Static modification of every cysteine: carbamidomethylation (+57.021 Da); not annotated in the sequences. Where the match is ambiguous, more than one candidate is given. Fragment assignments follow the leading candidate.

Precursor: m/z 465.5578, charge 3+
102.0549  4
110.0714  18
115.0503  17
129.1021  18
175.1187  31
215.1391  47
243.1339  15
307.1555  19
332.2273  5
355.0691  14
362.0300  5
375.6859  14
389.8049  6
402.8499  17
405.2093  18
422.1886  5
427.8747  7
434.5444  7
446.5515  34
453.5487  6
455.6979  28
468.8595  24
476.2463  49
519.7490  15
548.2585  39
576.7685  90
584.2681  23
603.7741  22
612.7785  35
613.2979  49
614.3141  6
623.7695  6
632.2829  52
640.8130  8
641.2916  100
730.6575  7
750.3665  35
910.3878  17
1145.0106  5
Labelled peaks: imm(E) 102.0549; imm(H) 110.0714; y1 175.1187; a2 215.1391; b2 243.1339; y5²⁺ 307.1555; y6²⁺ 375.6859; y3 405.2093; y7²⁺ 455.6979; y4 476.2463; y8²⁺ 576.7685; y5 613.2979; y9-H2O²⁺ 632.2829; y9²⁺ 641.2916; y6 750.3665; y7 910.3878
Proposed peptides:
1) IEK[+114.0429]CHHATER (confidence 99%)
Precursor mass error: -0.4 ppm; Intensity explained: 64%; Cleavages seen: 8 of 9; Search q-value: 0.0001; Protein: Serine palmitoyltransferase 2 (Sptlc2, P97363); Organism: Mus musculus; Precursor neutral mass: 1393.652 Da

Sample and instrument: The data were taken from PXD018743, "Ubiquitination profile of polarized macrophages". Organism: Mus musculus. Proteolysis: trypsin. Measured on Q Exactive (HCD).